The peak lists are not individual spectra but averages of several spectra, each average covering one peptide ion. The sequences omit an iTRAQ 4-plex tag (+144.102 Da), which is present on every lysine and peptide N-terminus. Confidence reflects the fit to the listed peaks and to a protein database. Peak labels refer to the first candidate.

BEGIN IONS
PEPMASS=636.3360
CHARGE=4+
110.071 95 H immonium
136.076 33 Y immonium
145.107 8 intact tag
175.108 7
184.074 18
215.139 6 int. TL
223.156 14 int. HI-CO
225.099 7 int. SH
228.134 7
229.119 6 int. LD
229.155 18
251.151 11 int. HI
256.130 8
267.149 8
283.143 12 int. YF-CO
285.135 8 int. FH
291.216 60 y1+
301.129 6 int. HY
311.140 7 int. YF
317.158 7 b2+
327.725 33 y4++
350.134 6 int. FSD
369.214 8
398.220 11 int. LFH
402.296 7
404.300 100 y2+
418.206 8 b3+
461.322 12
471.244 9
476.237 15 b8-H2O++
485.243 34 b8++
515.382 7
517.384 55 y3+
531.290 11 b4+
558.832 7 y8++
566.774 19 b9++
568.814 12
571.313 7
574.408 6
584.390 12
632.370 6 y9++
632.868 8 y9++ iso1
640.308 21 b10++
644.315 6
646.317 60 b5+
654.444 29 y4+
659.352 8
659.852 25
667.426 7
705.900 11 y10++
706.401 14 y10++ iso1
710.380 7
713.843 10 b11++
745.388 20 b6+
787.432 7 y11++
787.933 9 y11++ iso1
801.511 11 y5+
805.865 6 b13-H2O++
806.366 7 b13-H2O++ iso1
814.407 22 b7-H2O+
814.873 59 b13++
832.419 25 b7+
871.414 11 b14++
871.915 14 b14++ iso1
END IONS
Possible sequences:
  GDTLDVSHYFFSDLFHILK (confidence 99%)
Chemical formula: C115[13C]6H176N26[15N]2O32
Intensity explained: 82%
Order not fixed by the main ion series: G1-D2, S12-D13

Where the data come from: The material is from Plasmodium falciparum. Fragmentation type: HCD.